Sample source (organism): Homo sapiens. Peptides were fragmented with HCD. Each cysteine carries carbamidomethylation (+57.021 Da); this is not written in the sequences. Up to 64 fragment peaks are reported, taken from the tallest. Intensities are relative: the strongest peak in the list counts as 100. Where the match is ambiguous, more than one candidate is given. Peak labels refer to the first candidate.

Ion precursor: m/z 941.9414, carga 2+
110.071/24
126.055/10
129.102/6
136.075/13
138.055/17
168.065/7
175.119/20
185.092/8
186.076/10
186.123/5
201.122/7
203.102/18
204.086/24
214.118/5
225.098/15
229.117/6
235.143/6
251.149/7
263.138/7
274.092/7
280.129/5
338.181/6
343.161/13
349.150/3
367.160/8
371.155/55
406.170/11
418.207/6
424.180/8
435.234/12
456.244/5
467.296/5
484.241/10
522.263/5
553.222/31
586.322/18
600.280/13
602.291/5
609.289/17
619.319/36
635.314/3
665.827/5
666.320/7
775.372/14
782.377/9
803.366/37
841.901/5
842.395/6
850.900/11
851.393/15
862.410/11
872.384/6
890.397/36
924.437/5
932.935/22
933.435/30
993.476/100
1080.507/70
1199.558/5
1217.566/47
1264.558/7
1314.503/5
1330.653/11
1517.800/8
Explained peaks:
y1+	175.119
y2+	338.181
y3+	435.234
y4+	522.263
y5+	619.319
y6+	782.377
y8+	993.476
y9+	1080.507
y10+	1217.566
y10++	609.289
y11+	1330.653
y11++	665.827
y15++	850.900
b3+	280.129
b4+	367.160
b5+	424.180
b6+	553.222
b8+	803.366
b9+	890.397
b12+	1264.558
y3-NH3+	418.207
y5-NH3+	602.291
y10-H2O+	1199.558
y10-H2O++	600.280
y15-H2O++	841.901
y15-NH3++	842.395
b4-H2O+	349.150
b5-H2O+	406.170
b9-H2O+	872.384
a8+	775.372
precursor-H2O++	932.935
int(PS)	185.092
int(HS)	225.098
int(IH)	251.149
int(PSGE)	371.155
int(PSGEI)	484.241
imm(H)	110.071
imm(Y)	136.075
precursor-H2O++ isotope	933.435
Putative peptide: [-17.0265]-QAPSGEIHSPNYPSPYR (confidence 99%)
Mods: cyclisation to pyroglutamate on the N-terminus
Molecular formula: C84H119N23O27
Precursor error: +1.9 ppm
Share of listed intensity explained: 76%
Organism: Homo sapiens
Measured neutral mass: 1881.868 Da
Order not shown by the fragments: Q1-A2, P10-N11